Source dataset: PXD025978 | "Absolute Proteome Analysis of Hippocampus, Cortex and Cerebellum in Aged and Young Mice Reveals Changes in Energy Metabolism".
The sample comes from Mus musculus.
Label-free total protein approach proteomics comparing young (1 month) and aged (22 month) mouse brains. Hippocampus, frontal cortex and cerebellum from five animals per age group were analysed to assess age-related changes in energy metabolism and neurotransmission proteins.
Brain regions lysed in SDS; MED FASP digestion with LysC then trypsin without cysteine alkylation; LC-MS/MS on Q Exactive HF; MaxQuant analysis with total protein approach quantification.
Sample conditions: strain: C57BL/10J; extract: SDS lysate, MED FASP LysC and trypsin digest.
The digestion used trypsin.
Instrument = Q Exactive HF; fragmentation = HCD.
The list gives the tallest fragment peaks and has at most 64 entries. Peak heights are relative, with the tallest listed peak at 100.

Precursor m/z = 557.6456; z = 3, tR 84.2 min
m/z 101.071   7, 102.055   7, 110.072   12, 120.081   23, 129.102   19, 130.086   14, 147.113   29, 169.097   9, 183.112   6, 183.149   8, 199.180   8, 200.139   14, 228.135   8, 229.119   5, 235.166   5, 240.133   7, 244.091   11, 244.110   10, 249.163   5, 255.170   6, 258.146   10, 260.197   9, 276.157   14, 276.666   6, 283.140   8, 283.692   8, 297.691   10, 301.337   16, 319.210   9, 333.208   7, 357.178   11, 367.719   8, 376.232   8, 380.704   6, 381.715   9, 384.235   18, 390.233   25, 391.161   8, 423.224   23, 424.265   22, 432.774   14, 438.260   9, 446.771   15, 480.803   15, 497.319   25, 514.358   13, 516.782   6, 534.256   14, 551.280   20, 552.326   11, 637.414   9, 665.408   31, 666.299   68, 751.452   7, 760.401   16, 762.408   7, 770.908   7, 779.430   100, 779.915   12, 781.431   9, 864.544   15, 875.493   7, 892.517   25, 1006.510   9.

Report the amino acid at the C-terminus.
It is lysine (K).

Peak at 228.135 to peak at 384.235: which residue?
The peaks are 156.100 apart, matching arginine (R) with residue mass 156.101.

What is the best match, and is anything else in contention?
1. INRLPANLLDQFEK	high

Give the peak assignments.
mz,ion
779.430,y13^2
666.299,y5
665.408,b6
147.113,y1
497.319,b4
390.233,b7^2
423.224,y3
120.081,imm(F)
551.280,y4
129.102,y1-18
384.235,b3
446.771,b8^2
534.256,y4-17
276.157,y2
130.086,y1-17
200.139,a2
357.178,internal-LDQ
244.091,internal-DQ
297.691,b5^2
258.146,y2-18
637.414,a6
1006.510,y8
381.715,b7-17^2
438.260,b8-17^2
169.097,internal-PA
228.135,b2
391.161,internal-DQF
283.140,internal-PAN
101.071,imm(Q)
770.908,y13-17^2
102.055,imm(E)
333.208,b6^2
229.119,internal-LD
249.163,b4^2

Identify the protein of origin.
Disks large-associated protein 4 (Dlgap4, B1AZP2), residues 97 to 110.